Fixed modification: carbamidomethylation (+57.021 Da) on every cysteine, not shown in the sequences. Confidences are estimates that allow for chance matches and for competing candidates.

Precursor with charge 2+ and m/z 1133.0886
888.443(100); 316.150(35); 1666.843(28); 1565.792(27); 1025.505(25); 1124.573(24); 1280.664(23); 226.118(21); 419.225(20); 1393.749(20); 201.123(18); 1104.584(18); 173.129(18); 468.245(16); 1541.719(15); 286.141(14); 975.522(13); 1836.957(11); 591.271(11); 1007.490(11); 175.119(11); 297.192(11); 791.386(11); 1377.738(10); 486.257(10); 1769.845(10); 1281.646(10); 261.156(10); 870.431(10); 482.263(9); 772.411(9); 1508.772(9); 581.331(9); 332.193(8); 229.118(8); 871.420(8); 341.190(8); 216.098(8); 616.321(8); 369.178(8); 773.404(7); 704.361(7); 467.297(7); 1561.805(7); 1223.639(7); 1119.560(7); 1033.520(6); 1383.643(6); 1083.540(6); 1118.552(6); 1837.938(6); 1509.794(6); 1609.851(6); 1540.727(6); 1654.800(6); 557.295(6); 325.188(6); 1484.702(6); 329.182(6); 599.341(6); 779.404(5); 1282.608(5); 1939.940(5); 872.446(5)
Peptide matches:
- TVDLGLTGDLGVVHPSLGDSANK, 99%
Mods: none
Molecular formula: C97H161N27O35
Matched intensity: 68%
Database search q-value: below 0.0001
Protein match: Complex I assembly factor ACAD9, mitochondrial (Acad9, Q8JZN5)
Residues: 482-504
Stretches of unproven order: T1-V2, G18-D19, N22-K23
Matched peaks:
888.443(100) y9; 316.150(35) b3; 1666.843(28) y17; 1565.792(27) y16; 1025.505(25) y10; 1124.573(24) y11; 1280.664(23) y13; 226.118(21) unknown; 419.225(20) y4; 1393.749(20) y14; 201.123(18) b2; 1104.584(18) unknown; 173.129(18) a2; 468.245(16) b5-H2O; 1541.719(15) unknown; 286.141(14) internal DLG; 975.522(13) y20^2; 1836.957(11) y19; 591.271(11) y6; 1007.490(11) y10-H2O; 175.119(11) unknown; 297.192(11) unknown; 791.386(11) y8; 1377.738(10) b14; 486.257(10) b5; 1769.845(10) unknown; 1281.646(10) unknown; 261.156(10) y2; 870.431(10) y9-H2O; 482.263(9) unknown; 772.411(9) b16-H2O^2; 1508.772(9) y15; 581.331(9) b6-H2O; 332.193(8) y3; 229.118(8) internal DL; 871.420(8) y9-NH3; 341.190(8) unknown; 216.098(8) unknown; 616.321(8) unknown; 369.178(8) unknown; 773.404(7) unknown; 704.361(7) y7; 467.297(7) unknown; 1561.805(7) unknown; 1223.639(7) y12; 1119.560(7) unknown; 1033.520(6) unknown; 1383.643(6) unknown; 1083.540(6) unknown; 1118.552(6) unknown; 1837.938(6) unknown; 1509.794(6) unknown; 1609.851(6) unknown; 1540.727(6) unknown; 1654.800(6) unknown; 557.295(6) unknown; 325.188(6) unknown; 1484.702(6) unknown; 329.182(6) internal GLTG; 599.341(6) b6; 779.404(5) unknown; 1282.608(5) unknown; 1939.940(5) unknown; 872.446(5) b9

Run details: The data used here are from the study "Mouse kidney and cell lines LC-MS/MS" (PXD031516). Species: Mus musculus. Sample conditions: genotype: wild type. Proteins were digested with trypsin. The technique used to fragment the peptides was HCD.